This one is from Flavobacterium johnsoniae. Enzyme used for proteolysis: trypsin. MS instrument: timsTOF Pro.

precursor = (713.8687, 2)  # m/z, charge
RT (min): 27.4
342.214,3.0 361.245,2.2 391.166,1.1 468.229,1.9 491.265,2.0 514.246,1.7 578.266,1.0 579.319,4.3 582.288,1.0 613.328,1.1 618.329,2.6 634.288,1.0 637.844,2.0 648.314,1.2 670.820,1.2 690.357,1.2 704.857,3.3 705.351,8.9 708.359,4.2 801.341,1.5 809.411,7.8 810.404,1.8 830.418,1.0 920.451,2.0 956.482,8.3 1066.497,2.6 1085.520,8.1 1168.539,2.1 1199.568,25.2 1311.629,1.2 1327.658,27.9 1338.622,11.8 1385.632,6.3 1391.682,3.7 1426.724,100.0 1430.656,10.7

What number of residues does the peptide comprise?
Its length is 12 residues.

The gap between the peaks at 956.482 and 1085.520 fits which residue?
Peak-to-peak difference 129.038; matches glutamate (E), residue mass 129.043.

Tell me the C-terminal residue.
K = lysine.

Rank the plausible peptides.
- VKNEFTESMTLK, very high

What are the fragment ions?
361.245  y_3
579.319  y_5
708.359  y_6
809.411  y_7
956.482  y_8
1085.520  y_9
1199.568  y_10
1327.658  y_11
342.214  b_3
618.329  b_5
468.229  b_8^2+
1066.497  b_9
690.357  y_6-H2O
830.418  b_7-H2O
704.857  precursor-H2O^2+
705.351  precursor-NH3^2+
1426.724  precursor
391.166  int. NEF

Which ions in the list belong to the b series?
b3, b5, b8 and b9.

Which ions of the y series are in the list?
y3, y5, y6, y7, y8, y9, y10 and y11.

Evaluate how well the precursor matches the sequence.
The calculated m/z comes out at 713.8660, for an error of +3.8 ppm.

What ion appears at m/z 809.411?
The ion at m/z 809.411 is y_7, corresponding to the last 7 residues (TESMTLK), charge 1+.